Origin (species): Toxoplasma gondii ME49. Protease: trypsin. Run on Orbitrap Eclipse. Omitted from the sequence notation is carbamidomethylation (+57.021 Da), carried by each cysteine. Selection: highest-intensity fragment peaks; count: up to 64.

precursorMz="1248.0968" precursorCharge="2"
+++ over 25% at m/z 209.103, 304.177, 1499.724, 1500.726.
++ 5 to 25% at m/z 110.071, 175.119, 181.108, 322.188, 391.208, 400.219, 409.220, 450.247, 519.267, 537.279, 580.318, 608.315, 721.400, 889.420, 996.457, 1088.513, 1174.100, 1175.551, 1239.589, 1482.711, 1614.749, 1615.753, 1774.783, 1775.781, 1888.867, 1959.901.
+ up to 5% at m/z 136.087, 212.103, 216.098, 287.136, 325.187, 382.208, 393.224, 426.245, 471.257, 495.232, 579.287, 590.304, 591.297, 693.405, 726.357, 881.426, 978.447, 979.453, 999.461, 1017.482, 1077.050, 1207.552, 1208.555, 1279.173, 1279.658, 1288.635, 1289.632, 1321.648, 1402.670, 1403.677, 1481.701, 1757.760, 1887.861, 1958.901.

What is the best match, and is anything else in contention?
HALSQAICDPNISAQYFEGAFR (prob. 98%)

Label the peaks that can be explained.
m/z 1500.726: y13 M+1
m/z 1499.724: y13
m/z 209.103: b2
m/z 304.177: b3-H2O
m/z 608.315: b6
m/z 996.457: b9
m/z 322.188: b3
m/z 110.071: H immonium
m/z 450.247: y4
m/z 181.108: a2
m/z 1175.551: y10
m/z 721.400: b7
m/z 1615.753: y14 M+1
m/z 537.279: b5
m/z 1774.783: y15
m/z 175.119: y1
m/z 391.208: b4-H2O
m/z 889.420: y7
m/z 1239.589: precursor-NH3²⁺
m/z 580.318: a6
m/z 1482.711: y13-NH3
m/z 400.219: int. ALSQ
m/z 1088.513: y9
m/z 519.267: b5-H2O
m/z 1614.749: y14
m/z 409.220: b4
m/z 726.357: y6
m/z 1887.861: y16
m/z 1017.482: y8
m/z 287.136: int. SQA
m/z 693.405: a7
m/z 1289.632: y11 M+1
m/z 1288.635: y11
m/z 579.287: y5
m/z 590.304: b6-H2O
m/z 881.426: b8
m/z 979.453: b9-H2O M+1
m/z 1958.901: y17
m/z 216.098: int. SQ
m/z 978.447: b9-H2O
m/z 1403.677: y12 M+1
m/z 1402.670: y12
m/z 393.224: y3
m/z 1481.701: y13-H2O
m/z 1208.555: b11 M+1
m/z 212.103: int. PN
m/z 1207.552: b11
m/z 325.187: int. PNI
m/z 1757.760: y15-NH3
m/z 999.461: y8-H2O

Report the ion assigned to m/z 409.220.
mz=409.220; ion=b4; description=the first 4 residues (HALS), charge 1+

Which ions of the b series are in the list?
b2, b3, b4, b5, b6, b7, b8, b9 and b11.